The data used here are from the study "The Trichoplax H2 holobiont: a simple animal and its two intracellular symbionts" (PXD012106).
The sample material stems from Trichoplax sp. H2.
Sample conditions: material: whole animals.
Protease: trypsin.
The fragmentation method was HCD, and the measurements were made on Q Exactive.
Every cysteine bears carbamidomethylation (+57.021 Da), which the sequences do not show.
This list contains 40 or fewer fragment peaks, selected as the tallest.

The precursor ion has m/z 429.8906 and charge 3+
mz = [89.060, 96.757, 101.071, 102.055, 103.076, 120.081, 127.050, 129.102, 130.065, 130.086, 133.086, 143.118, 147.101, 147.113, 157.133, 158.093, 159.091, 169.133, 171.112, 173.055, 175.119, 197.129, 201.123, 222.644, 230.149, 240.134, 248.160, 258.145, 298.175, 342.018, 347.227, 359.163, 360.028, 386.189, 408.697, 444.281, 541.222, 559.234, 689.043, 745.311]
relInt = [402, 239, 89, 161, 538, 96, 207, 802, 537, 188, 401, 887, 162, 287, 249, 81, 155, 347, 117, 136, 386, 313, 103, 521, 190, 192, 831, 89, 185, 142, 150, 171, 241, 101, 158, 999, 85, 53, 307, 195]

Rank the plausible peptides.
* GDEKEWVPVTK [99%]

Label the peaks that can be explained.
444.28 → y4
248.16 → y2
129.10 → y1-H2O
222.64 → y4++
147.11 → y1
745.31 → b6
230.15 → y2-H2O
130.09 → y1-NH3
298.18 → internal-PVT
102.06 → immonium E
159.09 → immonium W
347.23 → y3
173.06 → b2
541.22 → b5-H2O
559.23 → b5

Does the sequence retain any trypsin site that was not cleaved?
After K4; 1 in total.

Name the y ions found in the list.
y1, y2, y3 and y4.